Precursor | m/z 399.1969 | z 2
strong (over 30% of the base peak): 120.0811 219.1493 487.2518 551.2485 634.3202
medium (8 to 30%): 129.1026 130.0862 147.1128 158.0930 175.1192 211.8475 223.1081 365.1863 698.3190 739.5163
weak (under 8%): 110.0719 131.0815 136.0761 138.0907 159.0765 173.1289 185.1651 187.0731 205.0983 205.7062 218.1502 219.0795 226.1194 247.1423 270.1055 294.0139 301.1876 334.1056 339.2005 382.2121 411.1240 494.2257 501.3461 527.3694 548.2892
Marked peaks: y1 +K (147.1128); y2 +A (218.1502); y3 +M[+15.9949] (365.1863); y4 +E (494.2257); y5 +G (551.2485); y6 +F (698.3190); b2 +VF (247.1423); y1-H2O (129.1026); y1-NH3 (130.0862); y3-CH4SO (301.1876); y5-CH4SO (487.2518); y6-CH4SO (634.3202); a2 (219.1493); int(GE-CO) (159.0765); int(GE) (187.0731); int(FG) (205.0983); int(M[+15.9949]A) (219.0795); int(GEM[+15.9949]) (334.1056); immonium F (120.0811)
Best hit: VFGEM[+15.9949]AK (prob. 99%)
PTMs: oxidation on M5 | Formula: C35H56N8O11S | Error: +0.4 ppm | Bonds covered: 6 of 6 | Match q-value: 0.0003 | Protein: Isoleucine--tRNA ligase (ileS, Q45477) | Taxon: Bacillus subtilis

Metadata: Material from Bacillus subtilis subsp. subtilis str. 168 was analysed. Sample details: strain: 168. Proteins were cut into peptides with trypsin. The data come from Q Exactive.